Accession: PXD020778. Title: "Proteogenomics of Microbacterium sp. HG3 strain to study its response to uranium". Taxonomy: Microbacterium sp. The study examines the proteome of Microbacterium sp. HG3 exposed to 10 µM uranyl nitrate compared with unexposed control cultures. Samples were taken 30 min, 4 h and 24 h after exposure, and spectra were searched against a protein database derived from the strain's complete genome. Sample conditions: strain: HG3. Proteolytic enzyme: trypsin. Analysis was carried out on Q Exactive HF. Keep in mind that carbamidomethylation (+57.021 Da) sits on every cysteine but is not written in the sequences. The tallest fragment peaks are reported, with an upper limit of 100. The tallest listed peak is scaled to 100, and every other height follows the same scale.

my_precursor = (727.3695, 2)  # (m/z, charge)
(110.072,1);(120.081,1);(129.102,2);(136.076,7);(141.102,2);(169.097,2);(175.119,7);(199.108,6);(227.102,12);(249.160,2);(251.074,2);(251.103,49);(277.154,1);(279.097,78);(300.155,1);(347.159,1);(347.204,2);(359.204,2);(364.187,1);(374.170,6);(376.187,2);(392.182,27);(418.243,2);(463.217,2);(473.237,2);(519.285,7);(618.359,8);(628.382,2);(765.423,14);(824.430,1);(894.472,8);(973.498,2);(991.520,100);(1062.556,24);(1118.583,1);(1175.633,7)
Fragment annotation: y1 +R 175.119 | y3 +TA 347.204 | y4 +A 418.243 | y5 +T 519.285 | y6 +V 618.359 | y7 +F 765.423 | y8 +E 894.472 | y9 +P 991.520 | y10 +A 1062.556 | y11 +L 1175.633 | b2 +DY 279.097 | b3 +L 392.182 | b4 +A 463.217 | y9-18 973.498 | b3-18 374.170 | a2 251.103 | a3 364.187 | internal-AP-28 141.102 | internal-AP 169.097 | internal-PE-28 199.108 | internal-PE 227.102 | internal-YL-28 249.160 | internal-YL 277.154 | internal-EFV 376.187 | internal-PEFV 473.237 | F immonium 120.081 | Y immonium 136.076
Match: DYLAPEFVTATAR
Confidence: almost certain
Modified residues: none
Theoretical neutral mass: 1452.7249 Da
Precursor mass error: -0.3 ppm
Cleavages seen: 10 of 12
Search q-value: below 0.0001
Residues whose order the peaks leave open: D1-Y2, T11-A12